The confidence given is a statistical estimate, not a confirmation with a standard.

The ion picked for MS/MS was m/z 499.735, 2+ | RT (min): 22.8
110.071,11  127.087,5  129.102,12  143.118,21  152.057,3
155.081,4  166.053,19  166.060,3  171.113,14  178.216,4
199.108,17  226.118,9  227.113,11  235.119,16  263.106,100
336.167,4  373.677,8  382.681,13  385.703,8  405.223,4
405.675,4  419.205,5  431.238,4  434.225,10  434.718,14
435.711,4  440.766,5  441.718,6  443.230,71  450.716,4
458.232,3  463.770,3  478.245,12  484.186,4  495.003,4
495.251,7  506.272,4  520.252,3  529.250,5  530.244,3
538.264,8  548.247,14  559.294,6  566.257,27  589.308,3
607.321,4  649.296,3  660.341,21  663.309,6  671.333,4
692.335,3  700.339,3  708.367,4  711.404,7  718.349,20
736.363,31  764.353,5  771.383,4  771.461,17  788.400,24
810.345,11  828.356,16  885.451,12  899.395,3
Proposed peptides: {"VAPHTTEPM[Oxidation]": "almost certain"}
Modified residues: oxidation on M9; Molecular formula: C42H67N11O15S; Monoisotopic mass: 997.4539 Da; Intensity explained: 46%; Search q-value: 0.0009; Species: Homo sapiens; Precursor neutral mass: 997.455 Da
Fragment ions: 166.05 -> y1 +M[Oxidation], 263.11 -> y2 +P, 828.36 -> y7, 899.40 -> y8 +A, 171.11 -> b2 +VA, 405.22 -> b4 +PH, 506.27 -> b5 +T, 607.32 -> b6 +T, 736.36 -> b7 +E, 199.11 -> y2-64, 530.24 -> y5-64, 764.35 -> y7-64, 810.35 -> y7-18, 405.68 -> y7-18^2, 589.31 -> b6-18, 718.35 -> b7-18, 143.12 -> a2, 708.37 -> a7, 336.17 -> internal PHT, 566.26 -> internal PHTTE, 663.31 -> internal PHTTEP, 110.07 -> immonium H

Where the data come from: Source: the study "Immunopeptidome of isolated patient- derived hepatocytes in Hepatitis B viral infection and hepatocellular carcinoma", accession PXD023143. The sample analysed here came from Homo sapiens. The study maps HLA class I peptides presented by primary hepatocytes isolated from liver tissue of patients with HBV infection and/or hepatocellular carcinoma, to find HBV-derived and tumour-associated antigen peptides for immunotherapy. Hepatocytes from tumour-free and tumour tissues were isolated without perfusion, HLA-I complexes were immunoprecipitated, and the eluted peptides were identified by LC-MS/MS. No protease step here; the peptides were measured undigested. Instrument used: Orbitrap Fusion Lumos. Fragmentation used: HCD.